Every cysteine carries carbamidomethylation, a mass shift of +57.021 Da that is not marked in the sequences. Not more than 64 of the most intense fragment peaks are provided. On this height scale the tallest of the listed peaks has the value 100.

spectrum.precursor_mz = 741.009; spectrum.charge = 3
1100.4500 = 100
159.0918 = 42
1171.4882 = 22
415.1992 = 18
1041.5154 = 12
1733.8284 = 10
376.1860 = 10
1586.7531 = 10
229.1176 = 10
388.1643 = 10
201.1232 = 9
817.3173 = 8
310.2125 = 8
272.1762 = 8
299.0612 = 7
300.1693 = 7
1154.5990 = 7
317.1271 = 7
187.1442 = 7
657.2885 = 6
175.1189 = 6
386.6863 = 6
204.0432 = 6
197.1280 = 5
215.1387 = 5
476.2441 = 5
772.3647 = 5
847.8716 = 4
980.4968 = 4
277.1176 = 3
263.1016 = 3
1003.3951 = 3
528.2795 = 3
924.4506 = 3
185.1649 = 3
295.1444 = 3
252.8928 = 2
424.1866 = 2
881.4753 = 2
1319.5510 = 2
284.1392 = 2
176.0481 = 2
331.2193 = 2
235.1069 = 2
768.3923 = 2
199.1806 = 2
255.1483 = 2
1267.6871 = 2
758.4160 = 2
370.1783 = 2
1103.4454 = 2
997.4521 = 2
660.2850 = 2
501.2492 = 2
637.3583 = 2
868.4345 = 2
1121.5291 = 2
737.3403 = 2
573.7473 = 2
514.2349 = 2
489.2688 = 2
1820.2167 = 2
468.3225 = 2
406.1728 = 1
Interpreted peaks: 175.1189 (y(1)), 657.2885 (y(5)), 817.3173 (y(6)), 1003.3951 (y(7)), 1100.4500 (y(8)), 1171.4882 (y(9)), 229.1176 (b(2)), 415.1992 (b(3)), 528.2795 (b(4)), 201.1232 (a(2)), 272.1762 (int(LW-CO)), 277.1176 (int(EF)), 284.1392 (int(PW)), 295.1444 (int(FF)), 300.1693 (int(LW)), 376.1860 (int(VEF)), 406.1728 (int(EFF-H2O)), 424.1866 (int(EFF)), 489.2688 (int(LVEF)), 159.0918 (imm W)
Call: DLWLVEFFAPWCGHCQR (prob. 0.99)
Mods: only the fixed ones
Chemical formula: C103H141N27O25S2
Theoretical neutral mass: 2220.0033 Da
Share of listed intensity explained: 61%
Source protein: protein disulfide-isomerase (NEMVEDRAFT_v1g117546, A7SGL1)
Organism: Nematostella vectensis
Measured neutral mass: 2220.005 Da
Order not shown by the fragments: D1-L2, V5-F8, G13-Q16

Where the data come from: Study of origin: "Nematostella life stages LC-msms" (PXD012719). Species of origin: Nematostella vectensis. Digestion: trypsin. Instrument of acquisition: Q Exactive. Fragment m/z values are singly charged equivalents where a charge could be assigned, and as recorded otherwise.